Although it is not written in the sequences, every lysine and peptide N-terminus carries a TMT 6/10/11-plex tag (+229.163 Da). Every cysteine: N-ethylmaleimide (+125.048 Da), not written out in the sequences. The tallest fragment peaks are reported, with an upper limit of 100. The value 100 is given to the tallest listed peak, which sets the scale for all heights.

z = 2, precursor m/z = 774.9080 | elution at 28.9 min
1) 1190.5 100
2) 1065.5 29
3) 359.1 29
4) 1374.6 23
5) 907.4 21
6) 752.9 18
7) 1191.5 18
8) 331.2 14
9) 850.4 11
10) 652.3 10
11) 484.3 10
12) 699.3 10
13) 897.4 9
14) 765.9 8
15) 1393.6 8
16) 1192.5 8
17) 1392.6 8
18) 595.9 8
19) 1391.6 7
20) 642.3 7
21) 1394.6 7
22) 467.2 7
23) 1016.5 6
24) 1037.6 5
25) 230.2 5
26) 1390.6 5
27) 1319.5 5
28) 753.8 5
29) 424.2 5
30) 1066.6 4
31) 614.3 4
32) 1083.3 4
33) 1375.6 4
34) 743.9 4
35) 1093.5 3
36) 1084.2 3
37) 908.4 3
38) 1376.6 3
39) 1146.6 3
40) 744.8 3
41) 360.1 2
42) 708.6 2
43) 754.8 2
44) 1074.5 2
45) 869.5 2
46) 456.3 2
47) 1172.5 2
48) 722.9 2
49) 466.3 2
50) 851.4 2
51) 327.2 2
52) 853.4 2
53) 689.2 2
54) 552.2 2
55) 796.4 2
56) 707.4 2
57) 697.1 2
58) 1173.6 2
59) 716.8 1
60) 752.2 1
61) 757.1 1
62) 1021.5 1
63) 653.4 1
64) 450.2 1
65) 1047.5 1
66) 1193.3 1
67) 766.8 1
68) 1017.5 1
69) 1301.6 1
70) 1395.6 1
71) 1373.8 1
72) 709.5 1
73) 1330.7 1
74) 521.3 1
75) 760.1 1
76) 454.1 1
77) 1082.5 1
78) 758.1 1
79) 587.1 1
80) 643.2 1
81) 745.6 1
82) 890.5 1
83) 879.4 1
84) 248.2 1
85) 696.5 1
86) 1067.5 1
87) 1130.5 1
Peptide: EPWGPTPAPPDR
Reliability: 0.99
PTMs: only the fixed ones
Molecular formula: C68[13C]4H106N17[15N]O20
Precursor error: +5.1 ppm
Share of listed intensity explained: 68%
Neutral mass: 1547.801 Da
Order not fixed by the main ion series: P5-T6, P7-A8, P9-D11
Peaks accounted for:
331.2: a1
359.1: b1
360.1: b1 isotope
456.3: b2
467.2: y4-NH3
484.3: y4
595.9: y11^2
614.3: a3
642.3: b3
643.2: b3 isotope
652.3: y6
653.4: y6 isotope
699.3: b4
765.9: precursor-H2O^2
850.4: y8
851.4: y8 isotope
869.5: a6
897.4: b6
907.4: y9
908.4: y9 isotope
1037.6: a8
1065.5: b8
1066.6: b8 isotope
1093.5: y10
1190.5: y11
1191.5: y11 isotope
1374.6: b11
1375.6: b11 isotope

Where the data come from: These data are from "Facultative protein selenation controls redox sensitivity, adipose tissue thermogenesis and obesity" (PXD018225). The sample under study is from Mus musculus. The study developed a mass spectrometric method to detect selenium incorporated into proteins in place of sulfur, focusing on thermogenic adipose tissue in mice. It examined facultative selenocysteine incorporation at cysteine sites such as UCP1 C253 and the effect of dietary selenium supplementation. Peptides were produced with trypsin as the protease. Spectra were acquired by CID fragmentation; the instrument was LTQ Orbitrap Velos. Fragment m/z values are accurate only to about 0.5.